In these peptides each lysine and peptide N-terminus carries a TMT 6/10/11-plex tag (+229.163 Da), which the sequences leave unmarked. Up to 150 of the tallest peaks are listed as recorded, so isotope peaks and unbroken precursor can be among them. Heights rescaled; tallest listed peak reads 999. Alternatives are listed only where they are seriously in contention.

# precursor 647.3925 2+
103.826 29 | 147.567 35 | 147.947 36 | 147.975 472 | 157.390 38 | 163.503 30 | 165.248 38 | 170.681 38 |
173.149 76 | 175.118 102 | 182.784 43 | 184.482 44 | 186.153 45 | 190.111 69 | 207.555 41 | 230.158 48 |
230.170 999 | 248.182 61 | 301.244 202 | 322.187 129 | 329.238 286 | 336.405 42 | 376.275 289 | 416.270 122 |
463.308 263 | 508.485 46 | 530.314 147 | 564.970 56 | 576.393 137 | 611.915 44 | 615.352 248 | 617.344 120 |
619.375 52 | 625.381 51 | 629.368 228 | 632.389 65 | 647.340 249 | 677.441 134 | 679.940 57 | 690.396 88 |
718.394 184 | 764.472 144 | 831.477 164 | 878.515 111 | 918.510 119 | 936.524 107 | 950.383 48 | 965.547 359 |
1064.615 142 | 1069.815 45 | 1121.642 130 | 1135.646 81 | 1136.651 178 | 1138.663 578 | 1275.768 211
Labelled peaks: 376.275: y1 +K, 463.308: y2 +S, 576.393: y3 +L, 677.441: y4 +T, 764.472: y5 +S, 878.515: y6 +N, 965.547: y7 +S, 329.238: b1 +V, 416.270: b2 +S, 530.314: b3 +N, 617.344: b4 +S, 718.394: b5 +T, 831.477: b6 +L, 918.510: b7 +S, 301.244: a1, 690.396: a5, 230.170: cleaved tag
Candidate: VSNSTLSK (confidence 99%)
Modified residues: only the fixed ones | Calculated mass: 1292.7706 Da | Precursor mass error: -0.1 ppm | Explained intensity: 49% | Bond coverage: 7 of 7 | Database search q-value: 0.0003 | Organism: Canis lupus | Observed mass: 1292.770 Da

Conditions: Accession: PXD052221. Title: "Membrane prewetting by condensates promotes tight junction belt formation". The specimen is from Canis lupus familiaris. The proteins had been digested by trypsin. For these measurements the instrument was Orbitrap Fusion Lumos.